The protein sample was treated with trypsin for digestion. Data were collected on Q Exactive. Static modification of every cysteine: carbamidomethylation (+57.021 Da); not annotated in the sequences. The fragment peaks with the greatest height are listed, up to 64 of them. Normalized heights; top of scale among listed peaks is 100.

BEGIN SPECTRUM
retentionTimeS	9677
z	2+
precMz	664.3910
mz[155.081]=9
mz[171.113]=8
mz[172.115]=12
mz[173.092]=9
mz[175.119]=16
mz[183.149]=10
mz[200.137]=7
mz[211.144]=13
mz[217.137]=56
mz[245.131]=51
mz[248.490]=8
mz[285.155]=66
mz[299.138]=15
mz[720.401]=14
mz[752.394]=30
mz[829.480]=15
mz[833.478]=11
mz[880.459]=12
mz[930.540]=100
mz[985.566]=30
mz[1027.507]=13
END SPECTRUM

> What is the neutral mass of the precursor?
(m/z − 1.00728) × 2 = 1326.767 Da.

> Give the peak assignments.
y1 = 175.119, y6 = 720.401, y7 = 833.478, y8 = 930.540, b2 = 171.113, b3 = 285.155, internal LP-CO = 183.149, internal LP = 211.144, internal IM-CO = 217.137, internal IM = 245.131

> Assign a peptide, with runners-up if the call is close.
{"LGNLPIIMITSR": "almost certain, 99%"}

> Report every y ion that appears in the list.
y1, y6, y7 and y8.